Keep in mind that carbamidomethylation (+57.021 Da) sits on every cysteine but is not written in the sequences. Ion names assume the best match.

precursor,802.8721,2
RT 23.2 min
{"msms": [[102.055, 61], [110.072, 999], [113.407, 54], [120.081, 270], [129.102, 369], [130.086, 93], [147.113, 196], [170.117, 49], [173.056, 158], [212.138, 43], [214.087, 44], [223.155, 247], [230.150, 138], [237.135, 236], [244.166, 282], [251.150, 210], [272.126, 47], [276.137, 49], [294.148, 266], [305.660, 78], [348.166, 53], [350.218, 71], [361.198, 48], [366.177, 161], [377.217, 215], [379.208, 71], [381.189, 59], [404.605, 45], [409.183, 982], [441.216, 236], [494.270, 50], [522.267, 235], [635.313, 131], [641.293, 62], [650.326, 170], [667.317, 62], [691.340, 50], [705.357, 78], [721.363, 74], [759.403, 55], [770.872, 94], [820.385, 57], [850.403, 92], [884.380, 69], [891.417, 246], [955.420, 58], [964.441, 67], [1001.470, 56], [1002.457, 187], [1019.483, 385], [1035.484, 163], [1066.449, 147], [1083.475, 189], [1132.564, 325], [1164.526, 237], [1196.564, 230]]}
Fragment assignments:
ion	m/z
y1	147.11
y2	294.15
y3	441.22
y5	641.29
y7	884.38
y8	955.42
y9	1083.48
y10	1196.56
y11++	667.32
b1	173.06
b2	272.13
b3	409.18
b4	522.27
b5	650.33
b6	721.36
b7	850.40
b8	964.44
b9	1035.48
b10	1164.53
y1-H2O	129.10
y1-NH3	130.09
y2-CH4SO	230.15
y2-H2O	276.14
y3-CH4SO	377.22
y6-CH4SO	691.34
y7-CH4SO	820.39
y8-CH4SO	891.42
y9-CH4SO	1019.48
y9-NH3	1066.45
y10-CH4SO	1132.56
y11-CH4SO++	635.31
a3	381.19
a4	494.27
p-CH4SO++	770.87
int HI-CO	223.16
int VH	237.14
int HI	251.15
int VHI	350.22
int HIQ	379.21
imm E	102.06
imm H	110.07
imm F	120.08
Putative IDs: {"(+43.01)-EVHIQAENAEFM(+15.99)K": "good"}
Mods: carbamylation on the N-terminus and oxidation on M12
Calculated monoisotopic mass: 1603.7301 Da
Error: -0.3 ppm
Cleavages seen: 12 of 12
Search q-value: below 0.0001
Source protein: Heme oxygenase 1 (Hmox1, P14901)
Residues: 23-35
Neutral mass: 1603.730 Da
Order not fixed by the main ion series: none

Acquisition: The sample is from Mus musculus. Sample details: strain: NIH3T3; material: cell lysate; extract: biotinylated 20(S)-hydroxycholesterol probe pulldown. Cleavage enzyme: trypsin. Fragmentation technique: HCD.